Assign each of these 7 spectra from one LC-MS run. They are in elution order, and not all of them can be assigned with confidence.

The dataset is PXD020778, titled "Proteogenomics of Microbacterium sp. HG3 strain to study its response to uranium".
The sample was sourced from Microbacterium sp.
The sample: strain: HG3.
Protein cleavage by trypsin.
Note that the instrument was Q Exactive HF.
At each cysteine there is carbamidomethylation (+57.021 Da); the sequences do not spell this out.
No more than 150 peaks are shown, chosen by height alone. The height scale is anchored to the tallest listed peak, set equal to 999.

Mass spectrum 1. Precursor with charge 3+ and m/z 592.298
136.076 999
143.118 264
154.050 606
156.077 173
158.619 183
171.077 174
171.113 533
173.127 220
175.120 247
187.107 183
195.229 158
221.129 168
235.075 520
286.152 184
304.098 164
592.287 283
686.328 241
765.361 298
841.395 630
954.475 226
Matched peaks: 136.08 -> immonium Y, 143.12 -> internal LG-CO, 156.08 -> y1, 171.08 -> b2-CH4SO, 171.11 -> internal LG, 187.11 -> internal SV, 235.08 -> b2, 304.10 -> b3-H2O, 841.40 -> y8, 954.48 -> y9
Call: SM(+15.99)SVLSTVLGGYVTHAH
Chance of being right: 90%
Formula: C77H123N21O25S; Calculated monoisotopic mass: 1773.8720 Da; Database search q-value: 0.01; Stretches of unproven order: S1-M2, S3-V8, G10-A16

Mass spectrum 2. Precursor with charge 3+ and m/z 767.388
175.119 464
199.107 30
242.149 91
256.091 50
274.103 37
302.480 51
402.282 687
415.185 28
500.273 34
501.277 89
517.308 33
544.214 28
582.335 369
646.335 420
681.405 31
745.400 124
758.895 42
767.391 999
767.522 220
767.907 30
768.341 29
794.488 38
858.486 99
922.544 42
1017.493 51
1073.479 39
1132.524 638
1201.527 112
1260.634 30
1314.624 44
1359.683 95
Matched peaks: 175.12 -> y1, 256.09 -> b3-H2O, 274.10 -> b3, 544.21 -> internal HDYQ, 582.34 -> y5-CH4SO, 646.34 -> y5, 681.41 -> y6-CH4SO, 745.40 -> y6, 767.39 -> precursor^3, 794.49 -> y7-CH4SO, 858.49 -> y7, 922.54 -> y8-CH4SO, 1073.48 -> b9, 1201.53 -> b10, 1314.62 -> b11
Call: DGTVWVHDYQLQLVPQM(+15.99)VR
Chance of being right: 90%
Formula: C103H158N28O30S; Calculated monoisotopic mass: 2299.1419 Da; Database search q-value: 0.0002; Stretches of unproven order: D1-T3, V4-Y9, P15-V18

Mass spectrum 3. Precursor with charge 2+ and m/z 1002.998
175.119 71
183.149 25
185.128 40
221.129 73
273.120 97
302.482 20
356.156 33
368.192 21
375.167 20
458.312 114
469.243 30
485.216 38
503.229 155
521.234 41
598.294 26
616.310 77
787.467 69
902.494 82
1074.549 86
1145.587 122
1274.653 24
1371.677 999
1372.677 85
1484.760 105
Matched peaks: 175.12 -> y1, 185.13 -> internal AL, 221.13 -> a2, 273.12 -> internal SGGA, 375.17 -> b4-H2O, 458.31 -> y4, 503.23 -> b6-H2O, 521.23 -> b6, 616.31 -> b7-H2O, 787.47 -> y7, 902.49 -> y8, 1074.55 -> y10, 1145.59 -> y11, 1371.68 -> y13, 1372.68 -> y13 iso1, 1484.76 -> y14
Call: TFSGGALPEAGDDTIDAIVR
Chance of being right: 90%
Formula: C86H137N23O32; Calculated monoisotopic mass: 2003.9800 Da; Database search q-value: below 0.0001; Stretches of unproven order: T1-A6, P8-E9, G11-D12, T14-D16, A17-V19

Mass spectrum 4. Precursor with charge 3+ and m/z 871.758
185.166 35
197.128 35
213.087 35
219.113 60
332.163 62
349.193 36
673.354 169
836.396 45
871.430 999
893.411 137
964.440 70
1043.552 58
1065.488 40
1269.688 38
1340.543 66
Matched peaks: 219.11 -> b2, 332.16 -> y3-NH3, 349.19 -> y3, 836.40 -> y8, 893.41 -> y9, 964.44 -> y10, 1043.55 -> b11-H2O, 1065.49 -> y11, 1340.54 -> y13
Call: AFTQTGVGLSVIVDCTAGDAEATMAK
Chance of being right: 90%
Formula: C110H181N29O40S2; Calculated monoisotopic mass: 2612.2462 Da; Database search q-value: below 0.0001; Stretches of unproven order: A1-F2, T3-V13, D14-C15, D19-T23, M24-K26

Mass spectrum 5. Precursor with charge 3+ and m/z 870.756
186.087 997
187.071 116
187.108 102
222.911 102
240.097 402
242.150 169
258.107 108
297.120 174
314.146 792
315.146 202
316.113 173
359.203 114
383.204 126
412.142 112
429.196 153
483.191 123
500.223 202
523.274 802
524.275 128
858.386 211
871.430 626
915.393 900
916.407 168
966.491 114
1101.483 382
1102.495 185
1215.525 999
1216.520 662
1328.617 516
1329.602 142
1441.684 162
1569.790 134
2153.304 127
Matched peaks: 186.09 -> b2, 187.07 -> internal AD, 242.15 -> internal LQ, 297.12 -> b3-NH3, 314.15 -> b3, 315.15 -> internal QW, 316.11 -> internal ADE, 429.20 -> internal IADE, 483.19 -> b4-NH3, 500.22 -> b4, 523.27 -> y5, 524.28 -> y5 iso1, 858.39 -> y8, 915.39 -> y9, 1101.48 -> y10, 1102.50 -> y10 iso1, 1215.53 -> y11, 1216.52 -> y11 iso1, 1328.62 -> y12, 1441.68 -> y13
Call: GQQWIADELQLINWGGYDGGPHR
Chance of being right: 90%
Formula: C117H168N34O35; Calculated monoisotopic mass: 2609.2411 Da; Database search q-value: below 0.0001; Stretches of unproven order: G1-Q2, I5-Q10, G16-D18, G19-R23

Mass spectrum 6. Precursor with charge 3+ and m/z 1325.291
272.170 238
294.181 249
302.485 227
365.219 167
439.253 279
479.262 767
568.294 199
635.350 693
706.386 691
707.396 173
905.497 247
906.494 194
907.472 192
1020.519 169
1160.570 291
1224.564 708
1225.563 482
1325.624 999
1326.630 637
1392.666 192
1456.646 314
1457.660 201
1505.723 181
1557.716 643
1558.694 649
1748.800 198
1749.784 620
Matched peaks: 294.18 -> y2, 365.22 -> y3, 439.25 -> internal PLLD, 479.26 -> y4, 568.29 -> internal PLLDE, 635.35 -> y6, 706.39 -> y7, 905.50 -> y9, 906.49 -> y9 iso1, 1020.52 -> y10, 1160.57 -> y12-CH4SO, 1224.56 -> y12, 1225.56 -> y12 iso1
Call: GYVSFKPNPEWWGDAPLLDEVTM(+15.99)TGM(+15.99)DAQAGVNAFK
Chance of being right: 50%

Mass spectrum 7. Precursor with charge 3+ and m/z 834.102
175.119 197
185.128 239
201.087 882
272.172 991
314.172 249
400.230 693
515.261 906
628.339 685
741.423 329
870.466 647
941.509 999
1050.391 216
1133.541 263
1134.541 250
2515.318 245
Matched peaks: 175.12 -> y1, 185.13 -> internal LA, 201.09 -> internal EA, 272.17 -> y2, 314.17 -> internal LAE, 400.23 -> y3, 515.26 -> y4, 628.34 -> y5, 741.42 -> y6, 870.47 -> y7, 941.51 -> y8, 1133.54 -> b12, 1134.54 -> b12 iso1
Call: LGFSELSEAAAGLAELAEILDQPR
Chance of being right: 90%
Formula: C110H178N28O38; Calculated monoisotopic mass: 2499.2857 Da; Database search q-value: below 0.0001; Stretches of unproven order: L1-G12, L13-L16